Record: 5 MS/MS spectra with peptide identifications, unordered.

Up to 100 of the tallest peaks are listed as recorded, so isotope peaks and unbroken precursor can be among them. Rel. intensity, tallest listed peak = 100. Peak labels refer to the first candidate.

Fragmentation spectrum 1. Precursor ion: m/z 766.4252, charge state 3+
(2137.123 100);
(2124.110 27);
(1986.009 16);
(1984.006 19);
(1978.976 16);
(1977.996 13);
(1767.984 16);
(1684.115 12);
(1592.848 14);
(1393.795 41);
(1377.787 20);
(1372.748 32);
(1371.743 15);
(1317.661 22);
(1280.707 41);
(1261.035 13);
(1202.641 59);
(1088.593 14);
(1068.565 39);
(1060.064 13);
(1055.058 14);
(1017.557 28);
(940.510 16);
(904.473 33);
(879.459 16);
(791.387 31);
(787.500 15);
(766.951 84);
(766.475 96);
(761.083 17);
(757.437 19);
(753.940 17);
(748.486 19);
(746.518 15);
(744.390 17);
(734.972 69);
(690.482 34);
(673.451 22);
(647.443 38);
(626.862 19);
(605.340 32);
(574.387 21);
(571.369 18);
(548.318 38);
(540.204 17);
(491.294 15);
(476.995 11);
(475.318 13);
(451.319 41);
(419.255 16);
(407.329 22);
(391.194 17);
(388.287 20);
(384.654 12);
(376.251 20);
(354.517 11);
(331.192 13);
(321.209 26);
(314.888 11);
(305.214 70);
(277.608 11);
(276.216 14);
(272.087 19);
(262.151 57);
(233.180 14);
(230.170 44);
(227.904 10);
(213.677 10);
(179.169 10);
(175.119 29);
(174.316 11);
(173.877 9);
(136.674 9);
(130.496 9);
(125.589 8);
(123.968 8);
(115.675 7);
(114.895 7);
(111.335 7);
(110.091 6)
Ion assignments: y_1 = 175.119; y_2 = 262.151; cleaved tag = 305.214; y_3 = 391.194; b_1 = 419.255; b_4^2+ = 548.318; b_5^2+ = 605.340; b_8^2+ = 753.940; y_7 = 791.387; y_8 = 904.473; y_9 = 1017.557; y_10 = 1088.593; y_11 = 1202.641; b_6 = 1280.707; y_12 = 1317.661; b_7 = 1393.795
Match: [TMTpro]-NEK[TMTpro]DNALLSAIEESR
Assignment confidence: 99%
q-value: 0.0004

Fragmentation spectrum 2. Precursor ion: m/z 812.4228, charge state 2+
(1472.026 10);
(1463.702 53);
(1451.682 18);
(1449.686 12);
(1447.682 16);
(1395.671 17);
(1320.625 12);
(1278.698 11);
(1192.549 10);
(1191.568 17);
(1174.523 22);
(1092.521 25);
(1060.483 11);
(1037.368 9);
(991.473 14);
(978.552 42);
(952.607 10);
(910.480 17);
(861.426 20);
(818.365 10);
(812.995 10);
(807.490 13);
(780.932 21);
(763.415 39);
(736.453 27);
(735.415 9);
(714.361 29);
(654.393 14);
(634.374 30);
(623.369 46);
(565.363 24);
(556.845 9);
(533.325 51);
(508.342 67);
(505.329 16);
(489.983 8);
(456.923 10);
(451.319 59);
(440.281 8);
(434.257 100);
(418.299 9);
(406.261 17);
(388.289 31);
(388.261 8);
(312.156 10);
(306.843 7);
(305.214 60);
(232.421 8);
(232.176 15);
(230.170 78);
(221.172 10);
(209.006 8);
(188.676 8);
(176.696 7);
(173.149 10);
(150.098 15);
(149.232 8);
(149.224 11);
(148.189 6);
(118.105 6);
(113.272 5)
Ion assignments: cleaved tag = 305.214; a_1 = 406.261; b_1 = 434.257; y_1 = 451.319; a_2 = 505.329; b_2 = 533.325; y_2 = 565.363; b_3 = 634.374; y_3 = 714.361; b_4 = 763.415; y_4 = 861.426; b_5 = 910.480
Match: [+304.2071]-EVTEFC[+45.9877]NK[+304.2071]
Assignment confidence: 90%

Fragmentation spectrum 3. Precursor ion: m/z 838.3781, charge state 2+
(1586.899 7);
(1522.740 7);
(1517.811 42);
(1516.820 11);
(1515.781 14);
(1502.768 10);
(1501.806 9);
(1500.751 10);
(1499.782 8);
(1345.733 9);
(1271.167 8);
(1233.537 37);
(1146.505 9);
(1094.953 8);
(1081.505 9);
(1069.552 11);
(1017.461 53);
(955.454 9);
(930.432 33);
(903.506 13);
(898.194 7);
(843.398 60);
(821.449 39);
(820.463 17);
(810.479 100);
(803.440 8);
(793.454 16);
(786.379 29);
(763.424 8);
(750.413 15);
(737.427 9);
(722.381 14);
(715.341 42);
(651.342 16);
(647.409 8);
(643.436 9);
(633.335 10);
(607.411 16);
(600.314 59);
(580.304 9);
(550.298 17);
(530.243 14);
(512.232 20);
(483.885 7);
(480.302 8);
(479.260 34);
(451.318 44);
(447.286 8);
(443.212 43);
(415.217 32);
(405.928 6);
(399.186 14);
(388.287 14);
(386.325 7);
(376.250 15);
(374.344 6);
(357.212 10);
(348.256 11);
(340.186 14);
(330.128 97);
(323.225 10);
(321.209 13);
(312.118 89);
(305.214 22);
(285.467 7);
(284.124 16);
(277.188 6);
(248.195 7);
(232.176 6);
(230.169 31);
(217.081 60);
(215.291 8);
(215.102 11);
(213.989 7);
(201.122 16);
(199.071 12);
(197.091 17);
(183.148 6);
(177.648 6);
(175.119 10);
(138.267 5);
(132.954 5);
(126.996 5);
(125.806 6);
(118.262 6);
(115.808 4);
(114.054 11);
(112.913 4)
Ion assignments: b_1 = 114.054; b_2-H2O = 197.091; internal TD-H2O = 199.071; internal IS = 201.122; b_2 = 215.102; internal TD = 217.081; cleaved tag = 305.214; b_3-H2O = 312.118; b_3 = 330.128; a_4 = 415.217; b_4 = 443.212; y_1 = 451.318; b_5-H2O = 512.232; b_5 = 530.243; y_2 = 600.314; y_3 = 715.341; y_4 = 786.379; y_5 = 843.398; y_6 = 930.432; y_7 = 1017.461; y_8 = 1146.505; y_9 = 1233.537
Match: [+42.0106]-ATDISESSGADC[+45.9877]K[+304.2071]
Assignment confidence: 90%

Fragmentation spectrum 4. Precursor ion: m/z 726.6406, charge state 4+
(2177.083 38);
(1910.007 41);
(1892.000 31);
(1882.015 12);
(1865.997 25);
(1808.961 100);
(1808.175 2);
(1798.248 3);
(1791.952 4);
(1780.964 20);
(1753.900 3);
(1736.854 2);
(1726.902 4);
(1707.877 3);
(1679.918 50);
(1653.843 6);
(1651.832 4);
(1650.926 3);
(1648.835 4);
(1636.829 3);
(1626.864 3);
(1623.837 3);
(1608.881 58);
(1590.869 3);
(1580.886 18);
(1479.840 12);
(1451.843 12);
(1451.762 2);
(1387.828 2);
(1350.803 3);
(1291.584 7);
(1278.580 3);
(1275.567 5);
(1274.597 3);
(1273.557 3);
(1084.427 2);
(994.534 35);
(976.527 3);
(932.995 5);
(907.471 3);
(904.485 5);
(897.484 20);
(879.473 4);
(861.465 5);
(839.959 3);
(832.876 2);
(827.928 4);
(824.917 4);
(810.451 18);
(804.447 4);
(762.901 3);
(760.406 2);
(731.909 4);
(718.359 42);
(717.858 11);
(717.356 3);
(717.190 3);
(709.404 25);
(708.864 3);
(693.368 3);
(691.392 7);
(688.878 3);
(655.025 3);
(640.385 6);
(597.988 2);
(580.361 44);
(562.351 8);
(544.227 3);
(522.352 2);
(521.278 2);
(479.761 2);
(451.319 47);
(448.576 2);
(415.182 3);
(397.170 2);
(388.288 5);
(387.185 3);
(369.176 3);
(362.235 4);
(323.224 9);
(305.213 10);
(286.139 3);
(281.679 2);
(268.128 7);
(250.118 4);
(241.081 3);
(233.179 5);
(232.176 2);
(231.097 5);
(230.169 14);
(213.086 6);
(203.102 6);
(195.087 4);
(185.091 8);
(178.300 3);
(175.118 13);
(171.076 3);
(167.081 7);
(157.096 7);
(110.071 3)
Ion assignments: internal PS-CO = 157.096; internal PS-H2O = 167.081; internal PS = 185.091; internal ET-CO = 203.102; internal ET-H2O = 213.086; internal ET = 231.097; internal TPS-H2O = 268.128; y_2-H2O^2+ = 281.679; internal TPS = 286.139; cleaved tag = 305.213; internal TPST = 387.185; internal ETPS = 415.182; y_1 = 451.319; internal PSTEE = 544.227; y_2-H2O = 562.351; y_2 = 580.361; b_5^2+ = 640.385; y_3-H2O = 691.392; y_3 = 709.404; b_7-NH3^2+ = 731.909; y_4 = 810.451; y_5-H2O = 879.473; y_5 = 897.484; y_6-H2O = 976.527; y_6 = 994.534; b_6 = 1350.803; a_7 = 1451.843; b_7 = 1479.840; a_8 = 1580.886; b_8-H2O = 1590.869; b_8 = 1608.881; b_9 = 1679.918; a_10 = 1780.964; b_10 = 1808.961; a_11 = 1882.015; b_11-H2O = 1892.000; b_11 = 1910.007
Match: [TMTpro]-K[TMTpro]REQEAEEAETPSTEEK[TMTpro]
Assignment confidence: 99%
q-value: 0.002

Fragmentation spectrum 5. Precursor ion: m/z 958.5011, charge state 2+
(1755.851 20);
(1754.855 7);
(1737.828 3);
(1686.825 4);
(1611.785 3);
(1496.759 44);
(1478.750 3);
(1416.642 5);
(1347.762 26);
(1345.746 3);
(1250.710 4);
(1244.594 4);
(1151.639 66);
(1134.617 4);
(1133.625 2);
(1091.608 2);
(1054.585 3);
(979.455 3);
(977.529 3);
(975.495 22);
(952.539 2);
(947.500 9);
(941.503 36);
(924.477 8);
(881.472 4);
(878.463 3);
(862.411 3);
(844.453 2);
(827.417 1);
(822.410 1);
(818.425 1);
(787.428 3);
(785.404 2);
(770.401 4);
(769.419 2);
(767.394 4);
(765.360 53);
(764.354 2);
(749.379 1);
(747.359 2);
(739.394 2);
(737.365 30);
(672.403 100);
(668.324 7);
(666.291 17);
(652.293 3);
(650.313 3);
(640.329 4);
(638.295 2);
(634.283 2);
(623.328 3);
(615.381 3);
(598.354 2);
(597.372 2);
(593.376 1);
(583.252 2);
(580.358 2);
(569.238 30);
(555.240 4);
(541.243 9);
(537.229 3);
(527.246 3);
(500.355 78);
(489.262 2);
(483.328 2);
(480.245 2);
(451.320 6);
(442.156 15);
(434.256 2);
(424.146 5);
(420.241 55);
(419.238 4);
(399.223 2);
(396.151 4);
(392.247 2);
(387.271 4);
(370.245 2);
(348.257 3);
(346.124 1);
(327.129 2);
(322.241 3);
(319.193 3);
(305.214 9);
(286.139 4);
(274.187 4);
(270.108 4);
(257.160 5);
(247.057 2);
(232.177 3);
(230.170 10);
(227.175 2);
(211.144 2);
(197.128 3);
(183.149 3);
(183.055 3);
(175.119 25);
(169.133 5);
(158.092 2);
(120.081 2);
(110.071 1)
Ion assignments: y_1-NH3 = 158.092; internal PV-CO = 169.133; y_1 = 175.119; internal PL-CO = 183.149; internal PV = 197.128; internal PL = 211.144; internal LL = 227.175; internal C[+45.9877]P = 247.057; y_2-NH3 = 257.160; internal PGD = 270.108; y_2 = 274.187; internal GDL = 286.139; cleaved tag = 305.214; internal PGDG = 327.129; internal C[+45.9877]PV = 346.124; y_3-NH3 = 370.245; y_3 = 387.271; a_1 = 392.247; internal GDLL = 399.223; b_1 = 420.241; internal PGDGD = 442.156; internal PLPGD = 480.245; y_4-NH3 = 483.328; y_4 = 500.355; a_2 = 541.243; internal PGDGDL = 555.240; b_2 = 569.238; y_5-H2O = 597.372; y_5-NH3 = 598.354; y_5 = 615.381; a_3 = 638.295; b_3 = 666.291; y_6 = 672.403; a_4 = 737.365; b_4 = 765.360; y_7-H2O = 769.419; y_7-NH3 = 770.401; y_7 = 787.428; y_8-NH3 = 827.417; y_8 = 844.453; b_5 = 862.411; y_9-NH3 = 924.477; y_9 = 941.503; a_6 = 947.500; b_6 = 975.495; y_10 = 1054.585; y_11-H2O = 1133.625; y_11-NH3 = 1134.617; y_11 = 1151.639; b_9 = 1244.594; y_12 = 1250.710; y_13 = 1347.762; b_11 = 1416.642; y_14-H2O = 1478.750; y_14 = 1496.759
Match: [+304.2071]-DC[+45.9877]PVPLPGDGDLLVR
Assignment confidence: 90%

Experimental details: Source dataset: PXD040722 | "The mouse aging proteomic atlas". This one is from Mus musculus. Proteomic atlas of aging across eight mouse tissues (aorta, brain, heart, kidney, liver, lung, gastrocnemius muscle, abdominal skin) from male mice aged 6, 15, 24 and 30 months, with 4 biological replicates per age. Whole-tissue lysates and, for five tissues, a low-soluble protein-enriched fraction were analysed with TMT16plex labelling, so each multiplexed run combines all ages. Proteolysis: trypsin. The instrument was Orbitrap Fusion Lumos.